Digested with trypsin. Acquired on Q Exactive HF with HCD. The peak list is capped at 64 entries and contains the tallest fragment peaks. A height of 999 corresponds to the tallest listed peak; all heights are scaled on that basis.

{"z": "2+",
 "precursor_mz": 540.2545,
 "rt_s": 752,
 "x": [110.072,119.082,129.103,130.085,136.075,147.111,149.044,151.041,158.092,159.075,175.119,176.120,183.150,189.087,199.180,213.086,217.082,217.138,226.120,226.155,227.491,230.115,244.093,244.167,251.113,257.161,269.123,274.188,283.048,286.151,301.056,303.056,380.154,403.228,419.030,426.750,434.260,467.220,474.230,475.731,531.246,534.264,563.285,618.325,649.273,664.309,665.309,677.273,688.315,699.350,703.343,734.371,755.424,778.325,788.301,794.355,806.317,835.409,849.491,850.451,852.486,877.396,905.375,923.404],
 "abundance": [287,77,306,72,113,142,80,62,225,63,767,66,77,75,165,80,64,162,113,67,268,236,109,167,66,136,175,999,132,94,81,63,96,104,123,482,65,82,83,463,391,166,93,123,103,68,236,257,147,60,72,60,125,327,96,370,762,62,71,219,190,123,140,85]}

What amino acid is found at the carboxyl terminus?
It is arginine (R).

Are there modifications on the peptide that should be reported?
No modification to report.

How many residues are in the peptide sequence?
Peptide length = 8 residues.

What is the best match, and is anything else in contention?
EREMMEVR
How sure: very high

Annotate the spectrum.
- y_2, 274.19
- y_1, 175.12
- b_6, 806.32
- y_7^2+, 475.73
- p-18^2+, 531.25
- y_6, 794.36
- a_6, 778.33
- b_5, 677.27
- y_5, 665.31
- y_1-17, 158.09
- b_2-17, 269.12
- y_4, 534.26
- b_7, 905.38
- y_2-17, 257.16
- y_3, 403.23
- b_6-18, 788.30
- b_2, 286.15
- y_7-17^2+, 467.22
- y_1 isotope, 176.12

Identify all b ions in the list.
b2, b5, b6 and b7.

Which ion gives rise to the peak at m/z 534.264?
The signal at m/z 534.264 is annotated y_4: the last 4 residues (MEVR), charge 1+.

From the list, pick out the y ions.
y1, y2, y3, y4, y5, y6 and y7.